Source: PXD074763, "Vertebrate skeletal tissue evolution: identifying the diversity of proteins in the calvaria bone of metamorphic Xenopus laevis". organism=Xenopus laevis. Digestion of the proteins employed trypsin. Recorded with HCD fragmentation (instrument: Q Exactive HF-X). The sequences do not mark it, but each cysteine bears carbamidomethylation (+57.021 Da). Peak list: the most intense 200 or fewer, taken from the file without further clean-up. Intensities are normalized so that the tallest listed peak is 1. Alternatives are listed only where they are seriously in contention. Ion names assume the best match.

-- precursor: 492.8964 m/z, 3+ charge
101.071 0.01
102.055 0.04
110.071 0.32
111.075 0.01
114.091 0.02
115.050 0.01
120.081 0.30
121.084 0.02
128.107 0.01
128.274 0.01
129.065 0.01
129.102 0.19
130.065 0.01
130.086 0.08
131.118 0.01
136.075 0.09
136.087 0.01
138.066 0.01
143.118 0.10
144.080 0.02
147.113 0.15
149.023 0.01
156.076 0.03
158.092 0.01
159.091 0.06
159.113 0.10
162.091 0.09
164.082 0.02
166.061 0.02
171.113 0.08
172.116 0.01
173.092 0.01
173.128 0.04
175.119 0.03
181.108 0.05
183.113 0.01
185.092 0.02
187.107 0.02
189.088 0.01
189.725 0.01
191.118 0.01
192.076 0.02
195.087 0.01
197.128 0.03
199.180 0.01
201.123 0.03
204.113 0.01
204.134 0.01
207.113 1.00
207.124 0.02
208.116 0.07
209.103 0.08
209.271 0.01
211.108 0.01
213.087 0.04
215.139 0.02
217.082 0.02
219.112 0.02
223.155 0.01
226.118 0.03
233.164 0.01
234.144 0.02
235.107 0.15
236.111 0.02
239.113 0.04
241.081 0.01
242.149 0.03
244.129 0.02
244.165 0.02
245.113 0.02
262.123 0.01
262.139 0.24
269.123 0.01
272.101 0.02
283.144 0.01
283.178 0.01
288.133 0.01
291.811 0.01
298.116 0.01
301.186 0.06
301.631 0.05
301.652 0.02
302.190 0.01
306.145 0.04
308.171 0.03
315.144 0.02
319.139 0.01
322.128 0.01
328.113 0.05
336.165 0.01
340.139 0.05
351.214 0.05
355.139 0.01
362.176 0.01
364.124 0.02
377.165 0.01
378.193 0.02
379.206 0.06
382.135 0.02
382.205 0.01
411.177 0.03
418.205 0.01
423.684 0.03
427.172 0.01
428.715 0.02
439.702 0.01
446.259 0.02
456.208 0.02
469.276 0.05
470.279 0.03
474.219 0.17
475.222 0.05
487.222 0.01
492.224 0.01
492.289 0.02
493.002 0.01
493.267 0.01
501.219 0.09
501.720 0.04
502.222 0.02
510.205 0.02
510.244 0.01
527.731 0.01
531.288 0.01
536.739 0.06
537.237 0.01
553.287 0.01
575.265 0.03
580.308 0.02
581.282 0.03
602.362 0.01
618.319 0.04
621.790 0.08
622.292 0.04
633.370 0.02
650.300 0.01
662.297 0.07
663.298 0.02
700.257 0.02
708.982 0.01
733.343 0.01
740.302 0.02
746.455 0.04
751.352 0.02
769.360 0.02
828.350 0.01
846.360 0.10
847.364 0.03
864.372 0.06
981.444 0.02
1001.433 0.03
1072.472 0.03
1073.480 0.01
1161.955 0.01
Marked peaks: 147.113 y1, 262.139 y2, 377.165 y3, 189.088 y3(2+), 474.219 y4, 575.265 y5, 288.133 y5(2+), 662.297 y6, 864.372 y7, 1001.433 y8, 501.219 y8(2+), 1072.472 y9, 536.739 y9(2+), 621.790 y11(2+), 235.107 b2, 306.145 b3, 129.102 y1-18, 130.086 y1-17, 244.129 y2-18, 245.113 y2-17, 456.208 y4-18, 846.360 y7-18, 423.684 y7-18(2+), 527.731 y9-18(2+), 207.113 a2, 487.222 prec-17(3+), 143.118 int. AV-28, 171.113 int. AV, 181.108 int. AH-28, 185.092 int. PD-28, 191.118 int. FA-28, 209.103 int. AH, 213.087 int. PD, 219.112 int. FA, 242.149 int. AVA, 308.171 int. VAH, 328.113 int. PDD, 340.139 int. HW[Oxidation], 379.206 int. AVAH, 411.177 int. AHW[Oxidation], 427.172 int. HW[Oxidation]S, 510.244 int. VAHW[Oxidation], 110.071 Imm-H, 120.081 Imm-F, 159.091 Imm-W, 111.075 Imm-H+i, 121.084 Imm-F+i, 172.116 int. AV+i, 208.116 a2+i, 236.111 b2+i, 475.222 y4+i, 501.720 y8(2+)+i, 502.222 y8(2+)+2i, 537.237 y9(2+)+i, 622.292 y11(2+)+i, 663.298 y6+i, 847.364 y7-18+i, 1073.480 y9+i
Peptide candidates:
#1 SFAVAHW[Oxidation]STPDDK (fairly confident)
Modifications: oxidation on W7 | Theoretical neutral mass: 1475.6681 Da | Precursor error: -0.5 ppm | Taxon: Xenopus laevis | Stretches of unproven order: S1-F2